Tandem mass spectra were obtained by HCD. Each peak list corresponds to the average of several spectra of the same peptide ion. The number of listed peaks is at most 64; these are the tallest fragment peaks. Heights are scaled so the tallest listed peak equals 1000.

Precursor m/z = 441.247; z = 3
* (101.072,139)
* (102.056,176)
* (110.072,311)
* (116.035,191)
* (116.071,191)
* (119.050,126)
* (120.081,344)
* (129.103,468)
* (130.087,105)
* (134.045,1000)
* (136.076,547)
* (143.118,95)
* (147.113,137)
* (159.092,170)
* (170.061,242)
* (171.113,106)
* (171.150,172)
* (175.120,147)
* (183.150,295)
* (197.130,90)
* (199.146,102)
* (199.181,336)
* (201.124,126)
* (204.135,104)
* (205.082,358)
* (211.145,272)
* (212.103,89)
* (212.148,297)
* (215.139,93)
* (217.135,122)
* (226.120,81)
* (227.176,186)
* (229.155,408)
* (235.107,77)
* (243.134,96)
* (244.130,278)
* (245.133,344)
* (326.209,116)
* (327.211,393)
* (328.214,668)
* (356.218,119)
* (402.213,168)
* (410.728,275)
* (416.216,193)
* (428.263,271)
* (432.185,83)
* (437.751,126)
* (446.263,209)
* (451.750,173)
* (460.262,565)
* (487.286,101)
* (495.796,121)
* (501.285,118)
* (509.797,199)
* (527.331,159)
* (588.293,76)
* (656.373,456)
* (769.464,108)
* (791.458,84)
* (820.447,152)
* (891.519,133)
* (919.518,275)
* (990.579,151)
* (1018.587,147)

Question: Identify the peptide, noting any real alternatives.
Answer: KRPFYQVVVAD
Conf.: confident

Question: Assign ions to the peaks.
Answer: 101.072: imm. Q, 116.035: y1-H2O, 120.081: imm. F, 134.045: y1, 136.076: imm. Y, 205.082: y2, 402.213: b6-NH3 2+, 410.728: b6 2+, 451.750: b7-NH3 2+, 460.262: b7 2+, 501.285: b8-NH3 2+, 509.797: b8 2+, 820.447: b6, 891.519: a7, 919.518: b7, 990.579: a8, 1018.587: b8

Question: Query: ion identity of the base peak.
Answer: The identity of the m/z 134.045 peak is y1: the last residue (D), charge 1+.